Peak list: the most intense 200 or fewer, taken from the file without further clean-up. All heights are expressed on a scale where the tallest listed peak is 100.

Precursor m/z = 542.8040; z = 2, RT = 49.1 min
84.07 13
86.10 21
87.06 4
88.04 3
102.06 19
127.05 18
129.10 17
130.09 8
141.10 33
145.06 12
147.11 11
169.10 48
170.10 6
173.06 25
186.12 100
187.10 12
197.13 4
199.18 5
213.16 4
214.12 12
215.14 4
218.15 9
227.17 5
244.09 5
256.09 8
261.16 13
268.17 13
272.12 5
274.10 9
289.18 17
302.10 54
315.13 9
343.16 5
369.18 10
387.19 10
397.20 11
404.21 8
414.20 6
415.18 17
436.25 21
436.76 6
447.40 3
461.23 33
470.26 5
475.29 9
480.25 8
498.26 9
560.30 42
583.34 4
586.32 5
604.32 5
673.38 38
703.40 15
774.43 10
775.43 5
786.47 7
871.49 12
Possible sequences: {"NVPAVETLNK": 0.99}
Monoisotopic mass: 1083.5924 Da
Precursor mass error: +0.9 ppm
Matched intensity: 36%
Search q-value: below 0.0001
Organism: Streptococcus pneumoniae
Order taken from the database: N1-V2, V5-E6, T7-L8
Fragment ions: a2 at 186.12 | imm. L/I at 86.10 | y8++ at 436.25 | imm. E at 102.06 | y1-H2O at 129.10 | y6 at 703.40 | internal VPA at 268.17 | y2 at 261.16 | b2 at 214.12 | y8 at 871.49 | y1 at 147.11 | y7 at 774.43 | y4 at 475.29 | internal PAVET at 498.26 | y1-NH3 at 130.09 | y5-H2O at 586.32 | a1 at 87.06

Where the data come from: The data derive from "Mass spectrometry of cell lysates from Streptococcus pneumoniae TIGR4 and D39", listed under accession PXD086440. The study's record names Streptococcus pneumoniae TIGR4 and Streptococcus pneumoniae D39. The proteins were cleaved with trypsin. Tandem mass spectra were obtained on Q Exactive HF.